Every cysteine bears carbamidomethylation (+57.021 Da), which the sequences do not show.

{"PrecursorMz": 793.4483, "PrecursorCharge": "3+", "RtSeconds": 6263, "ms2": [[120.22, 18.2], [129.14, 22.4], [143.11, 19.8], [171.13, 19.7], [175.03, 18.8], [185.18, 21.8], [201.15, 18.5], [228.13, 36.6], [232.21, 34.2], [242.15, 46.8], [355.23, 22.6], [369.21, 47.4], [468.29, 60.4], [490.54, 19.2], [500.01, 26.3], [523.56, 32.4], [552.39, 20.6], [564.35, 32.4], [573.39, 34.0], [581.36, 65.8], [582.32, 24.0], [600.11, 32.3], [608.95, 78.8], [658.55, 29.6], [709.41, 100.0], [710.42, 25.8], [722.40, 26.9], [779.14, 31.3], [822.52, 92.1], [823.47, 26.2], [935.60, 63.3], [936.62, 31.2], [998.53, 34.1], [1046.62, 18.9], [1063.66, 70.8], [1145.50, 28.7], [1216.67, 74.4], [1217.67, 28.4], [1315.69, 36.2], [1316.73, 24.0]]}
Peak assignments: 175.03 y1 | 232.21 y2 | 369.21 y3 | 185.18 y3 2+ | 468.29 y4 | 581.36 y5 | 709.41 y6 | 355.23 y6 2+ | 822.52 y7 | 935.60 y8 | 1063.66 y9 | 171.13 b2 | 998.53 b10 | 500.01 b10 2+ | 1145.50 b11 | 573.39 b11 2+ | 1216.67 b12 | 608.95 b12 2+ | 1315.69 b13 | 658.55 b13 2+ | 722.40 b14 2+ | 779.14 b15 2+ | 1046.62 y9-NH3 | 143.11 a2 | 564.35 b11-H2O 2+ or y5-NH3 | 120.22 Imm-F | 582.32 y5 isotope | 710.42 y6 isotope | 823.47 y7 isotope | 936.62 y8 isotope | 1217.67 b12 isotope | 1316.73 b13 isotope
Peptide call: LGTGGLRDVEFAVQLLQLVHGR [99%]
Calculated monoisotopic mass: 2377.3230 Da; Share of listed intensity explained: 85%; Cleavages seen: 13 of 21; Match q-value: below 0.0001; Measured neutral mass: 2377.323 Da; Order taken from the database: L1-G2, T3-E10

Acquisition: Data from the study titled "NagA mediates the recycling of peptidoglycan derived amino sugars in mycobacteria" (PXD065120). In terms of species, the sample is from Mycolicibacterium smegmatis. Sample conditions: material: whole cells; medium: Middlebrook 7H9; time: mid-exponential phase (OD600 0.8); genotype: wild type. Cleavage enzyme: trypsin. Spectra from Orbitrap Fusion. Low-resolution MS/MS; allow 0.5 m/z on fragment masses.